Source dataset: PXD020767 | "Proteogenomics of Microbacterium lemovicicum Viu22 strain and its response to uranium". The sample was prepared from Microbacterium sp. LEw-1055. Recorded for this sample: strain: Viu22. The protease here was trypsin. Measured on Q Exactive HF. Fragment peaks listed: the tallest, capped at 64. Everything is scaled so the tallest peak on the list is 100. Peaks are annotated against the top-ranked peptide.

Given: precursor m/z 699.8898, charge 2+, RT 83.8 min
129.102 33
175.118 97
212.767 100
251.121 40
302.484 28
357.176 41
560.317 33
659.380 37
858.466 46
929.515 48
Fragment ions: 175.118 = y1 +R; 560.317 = y5; 659.380 = y6 +V; 858.466 = y8 +QA; 929.515 = y9 +A; 357.176 = b4
Match: AGIDLAQAVAQVSR (confidence 90%)
Backbone bonds with an ion: 6 of 13
Measured neutral mass: 1397.765 Da
Order not fixed by the main ion series: A1-D4, Q7-A8, A10-S13